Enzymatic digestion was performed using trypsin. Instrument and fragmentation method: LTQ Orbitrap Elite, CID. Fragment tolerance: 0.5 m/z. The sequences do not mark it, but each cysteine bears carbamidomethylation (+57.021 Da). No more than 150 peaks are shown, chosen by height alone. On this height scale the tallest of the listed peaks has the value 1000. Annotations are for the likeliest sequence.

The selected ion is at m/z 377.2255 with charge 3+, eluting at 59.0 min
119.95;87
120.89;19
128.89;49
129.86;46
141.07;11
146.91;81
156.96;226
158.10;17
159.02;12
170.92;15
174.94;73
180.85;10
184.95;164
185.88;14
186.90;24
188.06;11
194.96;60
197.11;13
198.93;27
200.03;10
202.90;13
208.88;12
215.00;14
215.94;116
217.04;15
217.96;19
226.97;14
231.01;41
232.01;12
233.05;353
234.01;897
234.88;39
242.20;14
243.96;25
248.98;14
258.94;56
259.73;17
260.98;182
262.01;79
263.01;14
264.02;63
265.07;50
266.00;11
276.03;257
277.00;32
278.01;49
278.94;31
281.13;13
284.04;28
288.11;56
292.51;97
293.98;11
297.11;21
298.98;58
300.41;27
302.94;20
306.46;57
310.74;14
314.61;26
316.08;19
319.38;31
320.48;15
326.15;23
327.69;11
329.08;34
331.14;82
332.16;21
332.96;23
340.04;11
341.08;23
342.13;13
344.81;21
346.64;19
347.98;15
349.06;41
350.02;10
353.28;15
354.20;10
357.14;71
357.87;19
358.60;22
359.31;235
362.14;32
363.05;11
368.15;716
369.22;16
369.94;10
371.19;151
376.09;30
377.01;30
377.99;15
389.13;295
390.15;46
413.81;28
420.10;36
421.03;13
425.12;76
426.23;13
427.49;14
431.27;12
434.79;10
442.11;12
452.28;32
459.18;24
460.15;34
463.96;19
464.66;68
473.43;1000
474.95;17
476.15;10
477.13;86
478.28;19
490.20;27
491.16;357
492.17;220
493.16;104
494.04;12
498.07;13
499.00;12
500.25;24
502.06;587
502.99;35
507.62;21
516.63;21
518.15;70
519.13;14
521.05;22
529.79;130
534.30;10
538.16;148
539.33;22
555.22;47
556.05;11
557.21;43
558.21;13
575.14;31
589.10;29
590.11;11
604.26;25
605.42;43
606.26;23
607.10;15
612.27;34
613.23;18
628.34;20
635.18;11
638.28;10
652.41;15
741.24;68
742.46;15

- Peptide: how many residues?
  Its length is 10 residues.

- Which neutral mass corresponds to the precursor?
  That works out to 1128.655 Da: (m/z − 1.00728) × 3.

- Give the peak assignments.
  [(174.94, "y1 +R"), (276.03, "y2 +T"), (389.13, "y3 +I"), (518.15, "y4 +E"), (575.14, "y5 +G"), (473.43, "y8^2 +KEL"), (529.79, "y9^2 +L"), (184.95, "b2 +AL"), (555.22, "b5 +KEL"), (612.27, "b6 +G"), (741.24, "b7 +E"), (390.15, "y3 isotope"), (519.13, "y4 isotope"), (556.05, "b5 isotope")]

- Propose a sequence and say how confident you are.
  ALKELGEITR [0.99]

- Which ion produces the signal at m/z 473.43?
  You are looking at y8^2 at m/z 473.43, which corresponds to the last 8 residues (KELGEITR), charge 2+.

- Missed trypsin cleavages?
  Cleavage did not occur after K3; the total is 1.

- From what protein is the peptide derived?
  Bifunctional chorismate mutase/prephenate dehydratase (pheA, P0A9J9), residues 358 to 367.

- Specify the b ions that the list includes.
  b2, b5, b6 and b7.